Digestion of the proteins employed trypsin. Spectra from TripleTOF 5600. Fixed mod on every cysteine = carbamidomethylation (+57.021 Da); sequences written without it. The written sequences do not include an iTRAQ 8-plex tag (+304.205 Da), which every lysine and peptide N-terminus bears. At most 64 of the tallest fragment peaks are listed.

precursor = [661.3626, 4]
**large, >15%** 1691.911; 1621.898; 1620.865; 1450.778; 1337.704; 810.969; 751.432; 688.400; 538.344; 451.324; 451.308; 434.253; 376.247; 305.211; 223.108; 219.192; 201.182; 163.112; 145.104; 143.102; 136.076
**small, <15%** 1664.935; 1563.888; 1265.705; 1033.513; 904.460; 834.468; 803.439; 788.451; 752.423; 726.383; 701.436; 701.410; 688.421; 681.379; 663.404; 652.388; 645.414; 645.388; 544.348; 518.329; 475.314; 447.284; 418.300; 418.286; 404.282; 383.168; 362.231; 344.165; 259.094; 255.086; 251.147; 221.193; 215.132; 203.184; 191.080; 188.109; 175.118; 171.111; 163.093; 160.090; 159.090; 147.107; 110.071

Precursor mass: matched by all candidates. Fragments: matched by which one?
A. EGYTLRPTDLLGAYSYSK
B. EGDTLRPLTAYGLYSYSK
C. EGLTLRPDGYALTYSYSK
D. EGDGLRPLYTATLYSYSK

A, that is, EGYTLRPTDLLGAYSYSK. b and y ion matches: 10 for A, 6 for B, 6 for C and 7 for D.

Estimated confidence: 99%
Ions assigned: 136.08 Y immonium, 1337.70 b9, 538.34 y2, 451.32 y1, 1450.78 b10, 305.21 cleaved tag, 1620.87 b12, 1691.91 b13, 434.25 b1, 1563.89 b11, 788.45 y4, 701.41 y3